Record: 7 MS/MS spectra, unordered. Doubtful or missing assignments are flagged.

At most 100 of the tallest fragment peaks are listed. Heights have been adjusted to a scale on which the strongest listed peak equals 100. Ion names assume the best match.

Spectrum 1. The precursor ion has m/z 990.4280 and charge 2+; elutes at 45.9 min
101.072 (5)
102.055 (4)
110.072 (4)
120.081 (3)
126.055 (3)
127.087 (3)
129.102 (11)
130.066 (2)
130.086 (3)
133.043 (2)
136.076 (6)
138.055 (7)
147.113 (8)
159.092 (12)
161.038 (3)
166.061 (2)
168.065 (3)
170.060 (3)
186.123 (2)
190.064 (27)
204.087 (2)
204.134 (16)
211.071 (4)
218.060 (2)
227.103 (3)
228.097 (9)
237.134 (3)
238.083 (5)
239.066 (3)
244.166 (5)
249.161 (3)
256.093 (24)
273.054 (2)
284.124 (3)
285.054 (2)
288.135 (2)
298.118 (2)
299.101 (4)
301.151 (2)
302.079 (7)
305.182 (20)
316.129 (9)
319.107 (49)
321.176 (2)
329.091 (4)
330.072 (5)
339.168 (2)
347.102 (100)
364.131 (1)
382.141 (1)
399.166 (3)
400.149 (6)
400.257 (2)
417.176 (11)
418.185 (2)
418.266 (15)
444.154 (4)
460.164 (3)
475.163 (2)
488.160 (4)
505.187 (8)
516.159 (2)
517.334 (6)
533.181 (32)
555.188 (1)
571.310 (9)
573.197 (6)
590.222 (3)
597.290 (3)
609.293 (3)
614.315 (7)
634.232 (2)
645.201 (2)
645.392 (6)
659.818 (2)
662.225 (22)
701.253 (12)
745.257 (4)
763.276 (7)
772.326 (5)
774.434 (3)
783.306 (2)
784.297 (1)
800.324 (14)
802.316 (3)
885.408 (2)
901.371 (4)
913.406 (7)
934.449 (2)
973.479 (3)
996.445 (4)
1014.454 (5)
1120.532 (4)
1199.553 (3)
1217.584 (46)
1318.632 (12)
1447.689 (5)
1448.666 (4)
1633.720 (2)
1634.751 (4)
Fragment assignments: Imm-Q (101.072), Imm-E (102.055), y1-H2O (129.102), y1-NH3 (130.086), Imm-C(cam) (133.043), y1 (147.113), Imm-W (159.092), y2-H2O (186.123), a1 (190.064), y2 (204.134), b1 (218.060), int(PE) (227.103), int(PEG) (284.124), int(EW-CO) (288.135), int(EW-H2O) (298.118), y3 (305.182), int(EW) (316.129), a2 (319.107), b2-H2O (329.091), b2 (347.102), int(WET-H2O) (399.166), y4-H2O (400.257), int(WET) (417.176), y4 (418.266), int(PEGC(+57.02)) (444.154), int(GC(+57.02)EQ) (475.163), a3 (505.187), y5 (517.334), b3 (533.181), int(PEGC(+57.02)E) (573.197), y11^2 (609.293), a4 (634.232), y6 (645.392), y12^2 (659.818), b4 (662.225), int(PEGC(+57.02)EQ) (701.253), b5-H2O (745.257), b5 (763.276), y7 (774.434), y9-H2O (973.479), y10 (1120.532), y11 (1217.584), y12 (1318.632)
Candidate peptides: {"(+57.02)-C(+57.02)EWETPEGC(+57.02)EQVLTGK": "40%", "C(+57.02)E(+57.02)WETPEGC(+57.02)EQVLTGK": "35%", "something else": "25%"}
Same sequence; the site is what is uncertain.

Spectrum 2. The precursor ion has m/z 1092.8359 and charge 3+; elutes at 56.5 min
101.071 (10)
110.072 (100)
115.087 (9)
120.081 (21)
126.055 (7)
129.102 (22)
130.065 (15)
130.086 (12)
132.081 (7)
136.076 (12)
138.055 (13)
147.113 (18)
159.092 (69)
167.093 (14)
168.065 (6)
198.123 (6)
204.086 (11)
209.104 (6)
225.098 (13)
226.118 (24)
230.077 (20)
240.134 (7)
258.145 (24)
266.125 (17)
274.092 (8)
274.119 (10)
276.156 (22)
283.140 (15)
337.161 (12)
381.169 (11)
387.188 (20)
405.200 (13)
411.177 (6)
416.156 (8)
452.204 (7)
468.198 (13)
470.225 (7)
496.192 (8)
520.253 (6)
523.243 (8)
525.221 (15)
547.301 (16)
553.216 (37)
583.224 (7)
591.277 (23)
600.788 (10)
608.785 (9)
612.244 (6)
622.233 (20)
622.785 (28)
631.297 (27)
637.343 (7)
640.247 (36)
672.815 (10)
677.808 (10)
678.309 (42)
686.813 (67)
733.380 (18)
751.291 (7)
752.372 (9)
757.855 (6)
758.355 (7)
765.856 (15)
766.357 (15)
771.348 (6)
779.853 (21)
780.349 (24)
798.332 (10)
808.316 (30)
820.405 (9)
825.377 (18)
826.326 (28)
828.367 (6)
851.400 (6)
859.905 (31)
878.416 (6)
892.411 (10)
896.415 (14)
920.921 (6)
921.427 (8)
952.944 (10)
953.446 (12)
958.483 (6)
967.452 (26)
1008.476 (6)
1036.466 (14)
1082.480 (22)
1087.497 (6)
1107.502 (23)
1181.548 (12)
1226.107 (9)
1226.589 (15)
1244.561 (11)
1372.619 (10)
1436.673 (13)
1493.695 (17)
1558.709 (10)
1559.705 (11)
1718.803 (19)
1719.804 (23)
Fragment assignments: Imm-Q (101.071), Imm-H (110.072), Imm-F (120.081), y1-H2O (129.102), y1-NH3 (130.086), y1 (147.113), Imm-W (159.092), int(PQ-CO) (198.123), int(AH) (209.104), int(HS) (225.098), int(PQ) (226.118), b2 (230.077), y2-H2O (258.145), int(HQ) (266.125), int(SW) (274.119), y2 (276.156), int(PQG) (283.140), int(AHQ) (337.161), int(GWH) (381.169), y3-H2O (387.188), y3 (405.200), int(WHS) (411.177), b3 (416.156), int(HQW) (452.204), int(GWHS) (468.198), int(PSAVD) (470.225), int(AHQW) (523.243), a4 (525.221), int(PIAHQ) (547.301), b4 (553.216), y4 (591.277), b5-H2O (622.233), b10^2 (622.785), b5 (640.247), b11-H2O^2 (677.808), y5 (678.309), b11^2 (686.813), int(PIAHQW) (733.380), b12^2 (779.853), b12^2 isotope (780.349), a6 (798.332), b6-H2O (808.316), y6 (825.377), b6 (826.326), y16-NH3^2 (851.400), y16^2 (859.905), b14^2 (892.411), y7 (896.415), b15^2 (920.921), b15^2 isotope (921.427), y17^2 (952.944), y17^2 isotope (953.446), y8 (967.452), a8 (1008.476), b8 (1036.466), y9 (1082.480), b9 (1107.502), y10 (1181.548), b10 (1244.561), b11 (1372.619), y13 (1436.673), y14 (1493.695), b12 (1558.709), b12 isotope (1559.705), y16 (1718.803), y16 isotope (1719.804)
Candidate peptides: {"(+57.02)-DGWHSWPIAHQWPQGPSAVDAAFSWEEK": "70%", "something else": "30%"}

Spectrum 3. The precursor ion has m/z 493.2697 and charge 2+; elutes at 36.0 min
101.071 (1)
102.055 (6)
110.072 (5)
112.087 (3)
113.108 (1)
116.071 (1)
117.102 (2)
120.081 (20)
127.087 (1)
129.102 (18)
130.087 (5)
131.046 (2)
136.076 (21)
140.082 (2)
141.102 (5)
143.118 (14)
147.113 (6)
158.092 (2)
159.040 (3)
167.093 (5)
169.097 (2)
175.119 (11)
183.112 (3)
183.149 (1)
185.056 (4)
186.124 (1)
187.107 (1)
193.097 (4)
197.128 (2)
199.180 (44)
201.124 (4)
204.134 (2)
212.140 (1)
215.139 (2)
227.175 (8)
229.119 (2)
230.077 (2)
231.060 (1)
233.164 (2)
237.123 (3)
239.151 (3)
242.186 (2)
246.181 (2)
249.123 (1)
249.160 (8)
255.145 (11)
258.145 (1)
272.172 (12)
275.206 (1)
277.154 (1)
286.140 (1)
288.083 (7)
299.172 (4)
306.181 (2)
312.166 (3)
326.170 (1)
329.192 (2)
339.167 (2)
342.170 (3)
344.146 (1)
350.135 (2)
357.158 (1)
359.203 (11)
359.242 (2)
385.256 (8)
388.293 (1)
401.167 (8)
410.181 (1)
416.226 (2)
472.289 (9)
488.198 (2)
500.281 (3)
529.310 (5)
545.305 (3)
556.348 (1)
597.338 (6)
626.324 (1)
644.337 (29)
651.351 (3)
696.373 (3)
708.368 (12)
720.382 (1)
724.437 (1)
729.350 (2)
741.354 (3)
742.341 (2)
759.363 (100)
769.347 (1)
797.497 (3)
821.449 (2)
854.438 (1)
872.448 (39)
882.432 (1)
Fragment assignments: Imm-R-NH3 (112.087), y1-NH3 (158.092), y1 (175.119), int(LS-H2O) (183.112), a2 (199.180), int(LS) (201.124), b2 (227.175), int(LD) (229.119), y2-NH3 (255.145), int(D(+57.02)L-CO) (258.145), y2 (272.172), int(D(+57.02)L) (286.140), int(DD(+57.02)) (288.083), y3 (359.203), int(LDD(+57.02)) (401.167), y4 (472.289), int(DD(+57.02)LS) (488.198), y5-H2O (626.324), y5 (644.337), y6-H2O (741.354), y6-NH3 (742.341), y6 (759.363), y7-H2O (854.438), y7 (872.448)
Candidate peptides: {"ILDD(+57.02)LSPR": "70%", "something else": "30%"}

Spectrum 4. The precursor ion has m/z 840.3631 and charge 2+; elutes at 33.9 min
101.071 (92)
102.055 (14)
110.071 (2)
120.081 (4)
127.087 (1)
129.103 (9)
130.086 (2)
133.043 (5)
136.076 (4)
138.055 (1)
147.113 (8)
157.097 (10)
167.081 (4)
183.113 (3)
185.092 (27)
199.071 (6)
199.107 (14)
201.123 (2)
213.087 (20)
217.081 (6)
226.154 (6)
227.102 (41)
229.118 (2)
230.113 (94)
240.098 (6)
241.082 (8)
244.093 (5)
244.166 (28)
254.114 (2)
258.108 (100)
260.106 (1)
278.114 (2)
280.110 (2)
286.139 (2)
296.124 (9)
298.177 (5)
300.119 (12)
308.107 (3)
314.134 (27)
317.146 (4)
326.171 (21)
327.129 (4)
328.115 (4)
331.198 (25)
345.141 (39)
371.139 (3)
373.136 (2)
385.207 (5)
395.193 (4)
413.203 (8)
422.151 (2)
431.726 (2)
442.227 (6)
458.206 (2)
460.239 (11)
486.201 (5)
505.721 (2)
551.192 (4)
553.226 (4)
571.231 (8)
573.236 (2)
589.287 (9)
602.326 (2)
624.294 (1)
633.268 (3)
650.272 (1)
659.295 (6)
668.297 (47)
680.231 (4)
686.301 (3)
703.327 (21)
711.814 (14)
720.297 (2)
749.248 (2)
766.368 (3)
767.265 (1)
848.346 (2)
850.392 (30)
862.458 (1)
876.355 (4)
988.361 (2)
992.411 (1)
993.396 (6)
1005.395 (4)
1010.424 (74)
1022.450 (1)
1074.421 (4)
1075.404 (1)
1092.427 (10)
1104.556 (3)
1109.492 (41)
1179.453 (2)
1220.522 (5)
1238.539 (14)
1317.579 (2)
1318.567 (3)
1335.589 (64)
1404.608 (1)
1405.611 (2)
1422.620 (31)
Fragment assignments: Imm-E (102.055), Imm-F (120.081), y1-H2O (129.103), y1-NH3 (130.086), Imm-C(cam) (133.043), y1 (147.113), int(SP-CO) (157.097), int(SP-H2O) (167.081), int(SP) (185.092), int(ES-H2O) (199.071), int(PE-CO) (199.107), int(EV-CO) (201.123), int(ES) (217.081), y2-H2O (226.154), int(PE) (227.102), int(EV) (229.118), a2 (230.113), b2-H2O (240.098), int(NE) (244.093), y2 (244.166), b2 (258.108), int(VC(+57.02)) (260.106), int(C(+57.02)F-CO) (280.110), int(SPE-H2O) (296.124), int(C(+57.02)F) (308.107), int(SPE) (314.134), a3 (317.146), int(PEV) (326.171), b3-H2O (327.129), y3 (331.198), b3 (345.141), int(NEE) (373.136), int(SPEV) (413.203), int(C(+57.02)FN) (422.151), y4-H2O (442.227), y4 (460.239), int(PEVC(+57.02)) (486.201), y8^2 (505.721), int(C(+57.02)FNE) (551.192), b5-H2O (553.226), b5 (571.231), y5 (589.287), int(PEVC(+57.02)F) (633.268), y11-H2O^2 (659.295), y11^2 (668.297), y6-NH3 (686.301), y6 (703.327), y12^2 (711.814), y7 (850.392), y8-H2O (992.411), y8-NH3 (993.396), y8 (1010.424), b9-NH3 (1074.421), y9 (1109.492), y10-H2O (1220.522), y10 (1238.539), y11-H2O (1317.579), y11-NH3 (1318.567), y11 (1335.589), y12-H2O (1404.608), y12-H2O isotope (1405.611), y12 (1422.620)
Candidate peptides: {"AE(+57.02)SPEVC(+57.02)FNEESPK": "60%", "(+57.02)-AESPEVC(+57.02)FNEESPK": "10%", "something else": "30%"}
Same sequence; the site is what is uncertain.

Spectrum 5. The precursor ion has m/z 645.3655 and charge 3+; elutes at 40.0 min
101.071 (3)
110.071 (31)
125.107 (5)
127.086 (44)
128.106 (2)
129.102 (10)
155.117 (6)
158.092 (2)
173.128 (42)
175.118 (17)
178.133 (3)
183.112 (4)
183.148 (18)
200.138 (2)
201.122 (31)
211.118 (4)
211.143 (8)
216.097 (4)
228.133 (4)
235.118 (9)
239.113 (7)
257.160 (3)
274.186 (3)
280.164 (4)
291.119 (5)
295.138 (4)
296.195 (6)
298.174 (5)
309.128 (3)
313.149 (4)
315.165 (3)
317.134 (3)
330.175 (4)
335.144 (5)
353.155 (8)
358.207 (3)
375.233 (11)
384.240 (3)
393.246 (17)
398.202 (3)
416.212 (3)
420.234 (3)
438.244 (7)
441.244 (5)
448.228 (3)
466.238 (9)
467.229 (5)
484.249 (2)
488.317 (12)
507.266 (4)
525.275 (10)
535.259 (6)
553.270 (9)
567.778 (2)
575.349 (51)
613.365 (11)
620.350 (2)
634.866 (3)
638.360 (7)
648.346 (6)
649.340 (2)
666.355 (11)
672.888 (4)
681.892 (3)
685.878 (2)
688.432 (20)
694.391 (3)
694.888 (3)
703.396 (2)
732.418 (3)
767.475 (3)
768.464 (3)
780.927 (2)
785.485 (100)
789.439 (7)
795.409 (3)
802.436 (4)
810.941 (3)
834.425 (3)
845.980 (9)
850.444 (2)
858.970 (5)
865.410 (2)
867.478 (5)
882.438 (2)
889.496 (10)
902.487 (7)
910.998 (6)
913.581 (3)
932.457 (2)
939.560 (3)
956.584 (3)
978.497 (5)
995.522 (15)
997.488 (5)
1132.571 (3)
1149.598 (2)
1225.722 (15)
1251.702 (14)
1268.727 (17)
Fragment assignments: Imm-Q (101.071), Imm-H (110.071), y1-NH3 (158.092), a2 (173.128), y1 (175.118), b2-H2O (183.112), int(PL-CO) (183.148), int(IN-CO) (200.138), b2 (201.122), int(TH-CO) (211.118), int(PL) (211.143), int(NT) (216.097), int(IN) (228.133), int(HP) (235.118), int(TH) (239.113), y2-NH3 (257.160), y2 (274.186), int(PLS-H2O) (280.164), int(PSQ-H2O) (295.138), b3-H2O (296.195), int(PLS) (298.174), int(PSQ) (313.149), int(SIN) (315.165), int(NTH-H2O) (335.144), int(NTH) (353.155), y3-NH3 (358.207), y3 (375.233), y7-H2O^2 (384.240), y7^2 (393.246), int(SINT) (416.212), int(INTH) (466.238), int(PSQK(+43.01)) (484.249), y4 (488.317), y5 (575.349), y11^2 (634.866), a6 (638.360), b6-H2O (648.346), b6 (666.355), y6 (688.432), y12-H2O^2 (694.391), y12-NH3^2 (694.888), y12^2 (703.396), y7-H2O (767.475), y7-NH3 (768.464), y7 (785.485), y14^2 (810.941), b8 (850.444), y15-NH3^2 (858.970), y15^2 (867.478), y16-NH3^2 (902.487), y16^2 (910.998), y8-NH3 (939.560), y8 (956.584), b9 (978.497), b10-NH3 (1132.571), b10 (1149.598), y11-NH3 (1251.702), y11 (1268.727)
Candidate peptides: {"LSINTHPSQK(+43.01)PLSITVR": "90%"}
Molecular formula: C84H144N26O26; Monoisotopic mass: 1933.0745 Da; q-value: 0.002; Protein's organism: Homo sapiens

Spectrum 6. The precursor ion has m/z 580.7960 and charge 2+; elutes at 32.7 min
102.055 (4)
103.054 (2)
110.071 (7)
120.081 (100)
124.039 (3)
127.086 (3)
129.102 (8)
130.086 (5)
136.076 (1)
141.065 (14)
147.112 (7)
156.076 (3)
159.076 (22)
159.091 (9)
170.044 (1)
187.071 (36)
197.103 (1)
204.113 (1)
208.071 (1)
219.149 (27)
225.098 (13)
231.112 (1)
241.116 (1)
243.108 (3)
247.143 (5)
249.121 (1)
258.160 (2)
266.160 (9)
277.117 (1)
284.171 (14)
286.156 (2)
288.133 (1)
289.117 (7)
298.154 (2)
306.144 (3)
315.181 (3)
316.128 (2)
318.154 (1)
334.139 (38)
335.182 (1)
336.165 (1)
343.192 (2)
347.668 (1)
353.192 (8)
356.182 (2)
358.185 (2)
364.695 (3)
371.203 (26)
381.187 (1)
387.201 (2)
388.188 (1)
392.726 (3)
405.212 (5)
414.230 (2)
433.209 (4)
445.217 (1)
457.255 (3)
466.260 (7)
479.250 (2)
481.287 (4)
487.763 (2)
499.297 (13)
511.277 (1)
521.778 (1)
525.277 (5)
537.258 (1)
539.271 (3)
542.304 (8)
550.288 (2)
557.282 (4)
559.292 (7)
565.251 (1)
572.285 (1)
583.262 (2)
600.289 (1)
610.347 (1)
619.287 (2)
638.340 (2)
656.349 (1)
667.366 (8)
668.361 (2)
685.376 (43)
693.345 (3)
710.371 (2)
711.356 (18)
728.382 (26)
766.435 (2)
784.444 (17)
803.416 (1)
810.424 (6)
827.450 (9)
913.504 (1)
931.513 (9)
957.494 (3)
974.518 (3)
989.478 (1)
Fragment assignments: Imm-E (102.055), Imm-H (110.071), Imm-F (120.081), y1-H2O (129.102), y1-NH3 (130.086), y1 (147.112), a2 (159.076), Imm-W (159.091), b2 (187.071), int(SH-CO) (197.103), int(FV-CO) (219.149), int(SH) (225.098), int(FV) (247.143), int(EF-CO) (249.121), int(VW-CO) (258.160), y2-H2O (266.160), int(EF) (277.117), y2 (284.171), int(VW) (286.156), a3 (306.144), b3-H2O (316.128), b3 (334.139), y3-H2O (353.192), y5-NH3^2 (356.182), int(WK(+43.01)) (358.185), y5^2 (364.695), y3 (371.203), a4 (405.212), y6^2 (414.230), b4 (433.209), int(WK(+43.01)S) (445.217), int(VWK(+43.01)) (457.255), y7-NH3^2 (479.250), y7^2 (487.763), y4-NH3 (525.277), y4 (542.304), precursor-NH3^2 (572.285), b5 (619.287), y5-H2O (710.371), y5-NH3 (711.356), y5 (728.382), y6-NH3 (810.424), y6 (827.450), y7-NH3 (957.494), y7 (974.518)
Candidate peptides: {"GEFVWK(+43.01)SHK": "90%"}
Molecular formula: C54H77N15O14; Monoisotopic mass: 1159.5774 Da; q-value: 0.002; Protein's organism: Homo sapiens

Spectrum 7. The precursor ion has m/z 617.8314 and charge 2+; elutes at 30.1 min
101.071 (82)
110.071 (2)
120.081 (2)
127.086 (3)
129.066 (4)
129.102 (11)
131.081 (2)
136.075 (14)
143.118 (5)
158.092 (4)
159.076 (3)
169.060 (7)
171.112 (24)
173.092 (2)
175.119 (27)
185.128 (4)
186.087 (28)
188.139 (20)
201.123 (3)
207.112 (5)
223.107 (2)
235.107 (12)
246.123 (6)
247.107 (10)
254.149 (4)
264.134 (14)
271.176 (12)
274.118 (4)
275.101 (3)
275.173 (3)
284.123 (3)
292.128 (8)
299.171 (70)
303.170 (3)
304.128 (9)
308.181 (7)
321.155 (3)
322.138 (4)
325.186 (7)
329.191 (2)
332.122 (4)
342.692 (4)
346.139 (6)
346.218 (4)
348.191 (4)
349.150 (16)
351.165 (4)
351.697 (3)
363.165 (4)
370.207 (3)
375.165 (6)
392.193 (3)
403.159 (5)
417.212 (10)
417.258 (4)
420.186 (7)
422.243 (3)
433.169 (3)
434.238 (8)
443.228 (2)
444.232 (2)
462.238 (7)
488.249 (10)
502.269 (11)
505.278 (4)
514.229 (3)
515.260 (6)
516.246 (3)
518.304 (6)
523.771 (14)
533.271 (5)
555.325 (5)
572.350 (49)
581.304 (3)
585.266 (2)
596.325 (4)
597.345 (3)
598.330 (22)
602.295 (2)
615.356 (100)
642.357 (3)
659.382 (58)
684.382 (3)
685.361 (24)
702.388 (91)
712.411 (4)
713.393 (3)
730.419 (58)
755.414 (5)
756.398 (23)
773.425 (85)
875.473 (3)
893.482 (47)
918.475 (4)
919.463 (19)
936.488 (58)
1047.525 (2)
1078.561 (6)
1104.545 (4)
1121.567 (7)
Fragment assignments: Imm-Q (101.071), int(AS-CO) (131.081), Imm-Y (136.075), a2 (143.118), y1-NH3 (158.092), int(AS) (159.076), b2 (171.112), int(TA) (173.092), y1 (175.119), int(GQ) (186.087), int(YA-CO) (207.112), int(YA) (235.107), int(QY-CO) (264.134), a3 (271.176), int(QY) (292.128), b3 (299.171), int(YAS-H2O) (304.128), y5^2 (308.181), int(YAS) (322.138), y2-NH3 (329.191), y6-H2O^2 (342.692), y2 (346.218), int(GQY) (349.150), y6^2 (351.697), int(QYA) (363.165), y3 (417.258), int(GQYA) (420.186), a4 (434.238), b4 (462.238), a5 (505.278), b5-H2O (515.260), b5-NH3 (516.246), y4 (518.304), y9-H2O^2 (523.771), b5 (533.271), y5-H2O (597.345), y5-NH3 (598.330), b6-H2O (602.295), y5 (615.356), y6-H2O (684.382), y6-NH3 (685.361), y6 (702.388), y7-H2O (755.414), y7-NH3 (756.398), y7 (773.425), y8-H2O (918.475), y8-NH3 (919.463), y8 (936.488), y9-NH3 (1047.525), y10-NH3 (1104.545), y10 (1121.567)
Candidate peptides: {"LGQYASPTAK(+43.01)R": "90%"}
Molecular formula: C53H87N17O17; Monoisotopic mass: 1233.6466 Da; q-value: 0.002

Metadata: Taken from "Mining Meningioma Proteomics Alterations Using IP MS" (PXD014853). The sample analysed here came from Homo sapiens. Interaction partners of Annexin A2 (ANXA2) were sought in meningioma brain tumor tissue by immunoprecipitation with an ANXA2-specific antibody followed by LC-MS/MS. This belongs to a larger proteomics study of meningioma grades versus non-tumor controls. The protein sample was treated with trypsin for digestion. Tandem mass spectra were obtained on Q Exactive by means of HCD fragmentation.